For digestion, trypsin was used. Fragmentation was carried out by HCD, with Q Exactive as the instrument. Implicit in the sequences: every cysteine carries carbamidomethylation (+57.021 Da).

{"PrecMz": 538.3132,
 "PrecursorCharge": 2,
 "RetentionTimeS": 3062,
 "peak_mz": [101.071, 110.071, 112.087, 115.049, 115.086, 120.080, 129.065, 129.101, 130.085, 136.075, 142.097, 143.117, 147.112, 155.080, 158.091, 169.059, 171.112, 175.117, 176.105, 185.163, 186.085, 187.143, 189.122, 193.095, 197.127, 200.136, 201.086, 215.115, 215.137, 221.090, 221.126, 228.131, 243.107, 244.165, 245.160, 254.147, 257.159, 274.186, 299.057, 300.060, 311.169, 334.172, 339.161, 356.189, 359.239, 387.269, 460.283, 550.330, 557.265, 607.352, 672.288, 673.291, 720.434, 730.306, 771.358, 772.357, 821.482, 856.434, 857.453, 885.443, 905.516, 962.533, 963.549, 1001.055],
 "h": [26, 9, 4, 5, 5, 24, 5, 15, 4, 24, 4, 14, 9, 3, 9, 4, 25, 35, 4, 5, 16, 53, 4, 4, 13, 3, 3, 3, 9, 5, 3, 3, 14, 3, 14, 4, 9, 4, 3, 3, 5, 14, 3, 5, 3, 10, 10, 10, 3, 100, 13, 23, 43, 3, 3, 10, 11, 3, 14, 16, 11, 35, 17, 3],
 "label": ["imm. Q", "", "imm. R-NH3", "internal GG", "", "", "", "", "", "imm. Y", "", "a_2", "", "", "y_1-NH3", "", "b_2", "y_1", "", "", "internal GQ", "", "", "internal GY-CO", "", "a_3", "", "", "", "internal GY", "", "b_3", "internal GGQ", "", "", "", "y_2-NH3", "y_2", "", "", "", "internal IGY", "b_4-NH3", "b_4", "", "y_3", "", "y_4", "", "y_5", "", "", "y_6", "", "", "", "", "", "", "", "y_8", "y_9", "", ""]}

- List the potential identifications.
  LGGQIGYLVR
Assignment confidence: 99%
Alternative assignments: none in contention

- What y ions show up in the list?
  y1, y2, y3, y4, y5, y6, y8 and y9.